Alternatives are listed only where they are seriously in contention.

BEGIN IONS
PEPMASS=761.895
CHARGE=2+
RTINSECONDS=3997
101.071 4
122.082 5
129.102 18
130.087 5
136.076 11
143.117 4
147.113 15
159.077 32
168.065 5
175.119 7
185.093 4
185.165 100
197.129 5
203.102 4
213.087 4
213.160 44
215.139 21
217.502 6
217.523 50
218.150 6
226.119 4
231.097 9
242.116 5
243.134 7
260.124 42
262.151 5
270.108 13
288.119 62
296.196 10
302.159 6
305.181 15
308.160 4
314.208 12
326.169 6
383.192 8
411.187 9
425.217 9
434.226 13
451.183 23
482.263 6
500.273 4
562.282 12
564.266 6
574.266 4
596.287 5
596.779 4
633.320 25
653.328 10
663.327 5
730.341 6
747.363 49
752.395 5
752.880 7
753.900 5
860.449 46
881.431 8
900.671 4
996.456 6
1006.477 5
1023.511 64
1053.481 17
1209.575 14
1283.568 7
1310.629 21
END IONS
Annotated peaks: [(147.113, "y1 +K"), (218.150, "y2 +A"), (305.181, "y3 +S"), (434.226, "y4 +E"), (562.282, "y5 +Q"), (633.320, "y6 +A"), (747.363, "y7 +N"), (860.449, "y8 +L"), (1023.511, "y9 +Y"), (1209.575, "y10 +E(cam)"), (1310.629, "y11 +T"), (213.160, "b2 +VI"), (314.208, "b3 +T"), (500.273, "b4 +E(cam)"), (663.327, "b5 +Y"), (129.102, "y1-H2O"), (130.087, "y1-NH3"), (308.160, "y6-H2O²⁺"), (730.341, "y7-NH3"), (1006.477, "y9-NH3"), (596.287, "y10-H2O²⁺"), (596.779, "y10-NH3²⁺"), (296.196, "b3-H2O"), (482.263, "b4-H2O"), (185.165, "a2"), (752.880, "precursor-H2O²⁺"), (159.077, "SA internal"), (197.129, "IT-H2O internal"), (215.139, "IT internal"), (260.124, "TE(cam)-CO internal"), (270.108, "TE(cam)-H2O internal"), (288.119, "TE(cam) internal"), (451.183, "TE(cam)Y internal"), (564.266, "ITE(cam)Y internal"), (101.071, "Imm-Q"), (136.076, "Imm-Y")]
Proposed sequence: VITE(cam)YLNAQESAK (0.90)
Elemental formula: C66H107N17O24
Protein's organism: Homo sapiens

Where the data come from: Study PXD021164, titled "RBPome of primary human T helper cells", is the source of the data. Sample species: Homo sapiens. The sample: material: CD4+ T helper cells (TH0 culture); treatment: UV crosslinking; extract: oligo-dT RNA interactome capture eluate, RNase treated. The sample was digested using trypsin. Acquired on Q Exactive HF with HCD.